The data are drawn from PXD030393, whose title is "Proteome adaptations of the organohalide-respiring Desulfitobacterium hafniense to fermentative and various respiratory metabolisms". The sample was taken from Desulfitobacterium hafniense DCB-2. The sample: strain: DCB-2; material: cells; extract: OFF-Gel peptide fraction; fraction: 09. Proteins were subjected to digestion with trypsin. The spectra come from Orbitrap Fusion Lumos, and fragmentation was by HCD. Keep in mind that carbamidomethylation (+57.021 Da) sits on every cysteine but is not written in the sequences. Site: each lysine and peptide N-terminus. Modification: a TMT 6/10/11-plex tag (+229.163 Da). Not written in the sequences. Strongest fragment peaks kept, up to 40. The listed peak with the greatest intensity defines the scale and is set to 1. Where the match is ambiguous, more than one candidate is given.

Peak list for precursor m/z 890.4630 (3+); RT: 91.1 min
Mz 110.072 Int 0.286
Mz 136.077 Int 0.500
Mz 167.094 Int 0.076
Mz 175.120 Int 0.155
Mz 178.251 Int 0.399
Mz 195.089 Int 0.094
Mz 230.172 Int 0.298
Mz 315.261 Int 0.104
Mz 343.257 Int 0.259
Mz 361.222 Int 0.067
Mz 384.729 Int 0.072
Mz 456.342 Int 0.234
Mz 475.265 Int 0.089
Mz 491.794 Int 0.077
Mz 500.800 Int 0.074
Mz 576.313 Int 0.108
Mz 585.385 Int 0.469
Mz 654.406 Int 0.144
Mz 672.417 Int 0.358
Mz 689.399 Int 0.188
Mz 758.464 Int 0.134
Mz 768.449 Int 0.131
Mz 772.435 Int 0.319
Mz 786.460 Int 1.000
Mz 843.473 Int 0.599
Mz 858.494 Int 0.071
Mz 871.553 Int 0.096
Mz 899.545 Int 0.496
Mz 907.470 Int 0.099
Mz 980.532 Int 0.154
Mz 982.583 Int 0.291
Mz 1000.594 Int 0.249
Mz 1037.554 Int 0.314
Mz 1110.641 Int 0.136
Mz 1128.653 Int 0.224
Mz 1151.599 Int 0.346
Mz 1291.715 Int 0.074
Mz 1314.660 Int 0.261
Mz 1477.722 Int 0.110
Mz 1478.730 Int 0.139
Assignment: ILESNLTQYYNGHAM(ox)LTNSVR [0.99]
Calculated mass: 2668.3482 Da | Intensity explained: 93% | Cleavages seen: 15 of 20 | Source protein: Outer membrane efflux protein (Dhaf_4480, B8FWI3) | Precursor neutral mass: 2668.367 Da
Assignments:
immonium H 110.072
immonium Y 136.077
internal GH-CO 167.094
y1 175.120
internal GH 195.089
tag ion 230.172
a1 315.261
b1 343.257
y3 361.222
b2 456.342
y4 475.265
y5 576.313
b3 585.385
b4-H2O 654.406
b4 672.417
y6 689.399
a5 758.464
b5-H2O 768.449
y7-CH4SO 772.435
b5 786.460
y8-CH4SO 843.473
a6 871.553
b6 899.545
y8 907.470
y9-CH4SO 980.532
b7-H2O 982.583
b7 1000.594
y10-CH4SO 1037.554
b8-H2O 1110.641
b8 1128.653
y11-CH4SO 1151.599
b9 1291.715
y12-CH4SO 1314.660
y13-CH4SO 1477.722
y13-CH4SO iso1 1478.730